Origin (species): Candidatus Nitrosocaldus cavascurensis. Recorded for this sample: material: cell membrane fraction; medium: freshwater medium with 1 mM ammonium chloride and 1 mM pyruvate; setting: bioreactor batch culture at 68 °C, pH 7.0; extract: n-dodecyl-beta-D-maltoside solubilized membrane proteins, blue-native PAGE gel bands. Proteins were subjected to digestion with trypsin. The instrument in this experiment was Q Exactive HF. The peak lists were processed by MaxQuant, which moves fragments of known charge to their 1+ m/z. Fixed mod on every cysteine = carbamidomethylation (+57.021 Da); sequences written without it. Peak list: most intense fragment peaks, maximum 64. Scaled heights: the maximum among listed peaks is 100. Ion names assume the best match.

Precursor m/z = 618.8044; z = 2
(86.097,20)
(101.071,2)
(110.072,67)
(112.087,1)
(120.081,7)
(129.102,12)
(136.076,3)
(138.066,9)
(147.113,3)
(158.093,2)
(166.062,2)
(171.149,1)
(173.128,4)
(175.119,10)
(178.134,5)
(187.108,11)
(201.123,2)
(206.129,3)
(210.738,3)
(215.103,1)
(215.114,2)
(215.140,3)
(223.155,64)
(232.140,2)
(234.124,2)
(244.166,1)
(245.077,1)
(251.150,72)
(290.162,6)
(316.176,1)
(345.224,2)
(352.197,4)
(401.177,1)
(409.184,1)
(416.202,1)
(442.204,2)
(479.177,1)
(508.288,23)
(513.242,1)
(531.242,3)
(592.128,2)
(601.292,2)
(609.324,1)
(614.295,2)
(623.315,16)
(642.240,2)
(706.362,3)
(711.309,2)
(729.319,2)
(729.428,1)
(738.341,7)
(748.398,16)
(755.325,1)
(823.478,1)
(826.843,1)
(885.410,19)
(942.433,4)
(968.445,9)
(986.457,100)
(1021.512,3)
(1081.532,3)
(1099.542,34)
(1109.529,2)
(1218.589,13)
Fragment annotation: 175.12 y1 | 232.14 y2 | 345.22 y3 | 508.29 y4 | 623.32 y5 | 738.34 y6 | 885.41 y7 | 986.46 y8 | 1099.54 y9 | 251.15 b2 | 352.20 b3 | 614.30 b5 | 729.32 b6 | 158.09 y1-NH3 | 215.11 y2-NH3 | 968.45 y8-H2O | 1081.53 y9-H2O | 711.31 b6-H2O | 223.16 a2 | 215.14 LT internal | 479.18 TFDD internal | 86.10 L/I immonium | 110.07 H immonium | 112.09 R-NH3 immonium | 120.08 F immonium | 136.08 Y immonium
Interpretation: HLTFDDYIGR, 99%
Mods: none
Theoretical neutral mass: 1235.5935 Da
Mass error: +0.6 ppm
Bonds covered: 9 of 9
Protein match: Poly(3-hydroxyalkanoate) polymerase subunit PhaC (phaC, A0A2K5ASV6)
Residues: 115-124